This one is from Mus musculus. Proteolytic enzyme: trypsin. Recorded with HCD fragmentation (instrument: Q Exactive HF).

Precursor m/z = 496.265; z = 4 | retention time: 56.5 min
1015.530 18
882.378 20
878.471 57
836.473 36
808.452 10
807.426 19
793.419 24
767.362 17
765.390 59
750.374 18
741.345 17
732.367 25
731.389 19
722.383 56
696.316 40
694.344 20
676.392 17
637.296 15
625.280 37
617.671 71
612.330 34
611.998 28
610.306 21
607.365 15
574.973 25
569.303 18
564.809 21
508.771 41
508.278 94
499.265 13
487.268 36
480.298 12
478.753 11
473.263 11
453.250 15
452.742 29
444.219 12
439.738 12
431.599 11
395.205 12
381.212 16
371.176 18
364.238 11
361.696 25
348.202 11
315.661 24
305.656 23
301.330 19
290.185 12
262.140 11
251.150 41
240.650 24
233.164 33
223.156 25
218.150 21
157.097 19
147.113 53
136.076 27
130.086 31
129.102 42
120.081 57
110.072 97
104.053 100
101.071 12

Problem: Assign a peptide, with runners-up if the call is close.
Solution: MPRNNQLLHLAFREDK - 0.99

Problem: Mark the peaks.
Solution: 101.071: Imm-Q, 104.053: Imm-M, 110.072: Imm-H, 120.081: Imm-F, 129.102: y1-H2O, 130.086: y1-NH3, 147.113: y1, 223.156: internal LH-CO, 251.150: internal LH, 262.140: y2, 371.176: b6++, 439.738: y7++, 499.265: y8-H2O++, 564.809: y9++, 610.306: internal PRNNQ, 617.671: y15+++, 741.345: b6, 765.390: y6, 878.471: y7, 1015.530: y8

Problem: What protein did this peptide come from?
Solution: Protein rogdi homolog (Rogdi, Q3TDK6), residues 91 to 106.

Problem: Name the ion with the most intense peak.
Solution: m/z 104.053 is Imm-M: the immonium ion of methionine.

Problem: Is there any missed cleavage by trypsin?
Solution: Cleavage did not occur after R3 and R13; the total is 2.